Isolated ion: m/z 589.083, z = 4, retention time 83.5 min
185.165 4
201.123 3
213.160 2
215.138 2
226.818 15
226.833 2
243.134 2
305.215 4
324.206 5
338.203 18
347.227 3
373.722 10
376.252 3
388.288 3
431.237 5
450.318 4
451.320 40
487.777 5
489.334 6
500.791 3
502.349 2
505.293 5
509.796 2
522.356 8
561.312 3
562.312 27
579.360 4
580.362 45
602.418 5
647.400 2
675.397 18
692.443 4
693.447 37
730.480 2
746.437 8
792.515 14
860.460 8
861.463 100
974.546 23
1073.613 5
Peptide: [TMTpro]-LALQSNSLEDVEDLAK[TMTpro]
Probability: 0.90
Also possible: none found
Modified residues: a TMTpro tag on the N-terminus and a TMTpro tag on K16
Matched intensity: 14%
Bonds covered: 5 of 15
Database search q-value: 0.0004
Protein match: TolQ protein (tolQ, Q6MQI9)
Protein's organism: Bdellovibrio bacteriovorus
Observed mass: 2352.303 Da
Order not fixed by the main ion series: L1-A2, S5-L14
Fragment annotation:
305.215 → cleaved tag
451.320 → y1
489.334 → b2
522.356 → y2
602.418 → b3
730.480 → b4
Probable co-eluting peptide: [TMTpro]-AEGIADIVLEK[TMTpro] (3+), giving b2 505.293, b3 562.312, y2 580.362, b4 675.397, y3 693.447, b5 746.437, y4 792.515, b6 861.463, b7 974.546, b8 1073.613

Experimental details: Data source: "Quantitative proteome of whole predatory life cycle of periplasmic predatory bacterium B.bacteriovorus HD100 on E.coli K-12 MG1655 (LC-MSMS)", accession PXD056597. Derived from Bdellovibrio bacteriovorus HD100. Conditions of this sample: strain: HD100 and K-12 MG1655; material: cell pellet; genotype: wild type; medium: Ca/HEPES buffer. Peptides were produced with trypsin as the protease. MS/MS acquired on Orbitrap Fusion Lumos.